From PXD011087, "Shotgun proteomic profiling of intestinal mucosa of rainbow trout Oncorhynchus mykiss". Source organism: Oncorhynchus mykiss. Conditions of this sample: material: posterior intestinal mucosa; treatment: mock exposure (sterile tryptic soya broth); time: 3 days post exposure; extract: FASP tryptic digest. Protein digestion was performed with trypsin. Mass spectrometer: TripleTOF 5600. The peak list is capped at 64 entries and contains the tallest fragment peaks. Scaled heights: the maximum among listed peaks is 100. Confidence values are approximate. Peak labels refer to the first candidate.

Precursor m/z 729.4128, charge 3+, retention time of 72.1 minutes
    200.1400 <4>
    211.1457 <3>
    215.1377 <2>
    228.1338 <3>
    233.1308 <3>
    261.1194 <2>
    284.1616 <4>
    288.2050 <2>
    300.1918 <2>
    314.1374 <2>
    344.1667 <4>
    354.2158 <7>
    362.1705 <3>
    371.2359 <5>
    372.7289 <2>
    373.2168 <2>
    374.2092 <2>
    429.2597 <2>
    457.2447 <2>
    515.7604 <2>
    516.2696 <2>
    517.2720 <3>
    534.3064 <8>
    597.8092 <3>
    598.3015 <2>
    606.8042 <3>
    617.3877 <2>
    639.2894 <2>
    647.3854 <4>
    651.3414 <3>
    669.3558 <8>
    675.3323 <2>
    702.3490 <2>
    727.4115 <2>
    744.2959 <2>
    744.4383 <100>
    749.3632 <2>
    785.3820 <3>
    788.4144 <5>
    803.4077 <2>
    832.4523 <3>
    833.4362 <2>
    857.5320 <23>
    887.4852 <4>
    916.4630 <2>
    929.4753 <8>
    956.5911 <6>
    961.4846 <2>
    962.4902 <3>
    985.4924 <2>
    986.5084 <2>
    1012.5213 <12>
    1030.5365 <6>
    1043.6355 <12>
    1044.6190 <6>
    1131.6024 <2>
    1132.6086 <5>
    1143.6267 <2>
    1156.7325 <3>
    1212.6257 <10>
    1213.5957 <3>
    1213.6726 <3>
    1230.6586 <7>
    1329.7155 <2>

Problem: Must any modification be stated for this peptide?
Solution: No, none.

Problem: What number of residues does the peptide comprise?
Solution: Length: 19 residues.

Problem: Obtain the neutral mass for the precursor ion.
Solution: Neutral mass: 2185.217 Da; formula: (m/z − 1.00728) × 3.

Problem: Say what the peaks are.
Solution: 371.24 y3 | 534.31 y4 | 647.39 y5 | 744.44 y6 | 372.73 y6²⁺ | 857.53 y7 | 429.26 y7²⁺ | 956.59 y8 | 1043.64 y9 | 228.13 b2 | 669.36 b6 | 929.48 b8 | 1030.54 b9 | 515.76 b9²⁺ | 1143.63 b10 | 1230.66 b11 | 1329.72 b12 | 354.22 y3-NH3 | 517.27 y4-NH3 | 727.41 y6-NH3 | 651.34 b6-H2O | 1012.52 b9-H2O | 1212.63 b11-H2O | 1213.60 b11-NH3 | 200.14 a2 | 211.15 internal-LP | 215.14 internal-TI | 300.19 internal-ISV | 314.14 internal-PDT | 362.17 internal-TPY | 374.21 internal-PIY

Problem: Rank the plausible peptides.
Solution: NLKPDTPYTISVLPIYPVR, high, 99%